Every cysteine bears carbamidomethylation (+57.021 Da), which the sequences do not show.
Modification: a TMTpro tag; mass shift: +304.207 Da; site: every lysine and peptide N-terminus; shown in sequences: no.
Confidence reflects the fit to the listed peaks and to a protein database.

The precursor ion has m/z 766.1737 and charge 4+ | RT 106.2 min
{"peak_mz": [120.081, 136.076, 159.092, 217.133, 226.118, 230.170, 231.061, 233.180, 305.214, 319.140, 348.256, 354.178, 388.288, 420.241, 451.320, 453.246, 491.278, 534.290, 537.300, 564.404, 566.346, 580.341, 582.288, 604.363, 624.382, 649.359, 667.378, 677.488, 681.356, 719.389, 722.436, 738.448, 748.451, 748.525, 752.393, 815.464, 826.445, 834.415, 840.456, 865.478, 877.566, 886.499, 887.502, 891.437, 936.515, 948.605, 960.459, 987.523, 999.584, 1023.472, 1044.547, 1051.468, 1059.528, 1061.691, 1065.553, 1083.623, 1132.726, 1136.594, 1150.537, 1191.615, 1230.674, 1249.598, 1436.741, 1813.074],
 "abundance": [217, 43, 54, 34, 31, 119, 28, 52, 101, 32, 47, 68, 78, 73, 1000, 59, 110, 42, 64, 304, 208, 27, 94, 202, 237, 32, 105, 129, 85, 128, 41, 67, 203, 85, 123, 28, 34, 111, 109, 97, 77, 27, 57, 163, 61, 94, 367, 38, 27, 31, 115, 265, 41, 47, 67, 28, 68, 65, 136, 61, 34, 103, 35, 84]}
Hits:
#1 N[Deamidated]AIDDGCVVPGAGAVEVALAEALIK - 99%
Mods: deamidation on N1 | Formula: C122[13C]14H227N29[15N]4O43S | Theoretical neutral mass: 3060.6662 Da | Mass error: -0.2 ppm | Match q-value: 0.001 | Protein: T-complex protein 1 subunit zeta (Cct6a, F7ELS2) | Position in protein: 432-456
Explained peaks:
226.118 → int. PGA
231.061 → int. DD
305.214 → cleaved tag
354.178 → int. PGAGA
420.241 → b1
451.320 → y1
453.246 → int. PGAGAV
491.278 → b2
564.404 → y2
604.363 → b3
677.488 → y3
719.389 → b4
748.525 → y4
834.415 → b5
877.566 → y5
891.437 → b6
948.605 → y6
1023.472 → a7
1051.468 → b7
1061.691 → y7
1132.726 → y8
1150.537 → b8
1249.598 → b9
1813.074 → y16

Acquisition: The analysed material came from Rattus norvegicus. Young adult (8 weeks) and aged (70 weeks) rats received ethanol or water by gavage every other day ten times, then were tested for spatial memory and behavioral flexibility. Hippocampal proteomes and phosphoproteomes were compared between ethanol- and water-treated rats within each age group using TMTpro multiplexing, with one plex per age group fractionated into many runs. Sample conditions: material: hippocampus; time: young adult (8 weeks old at start); tmt mix: ethanol gavage and water gavage rats; fraction: 22. The protease used was trypsin. Run on Q Exactive HF.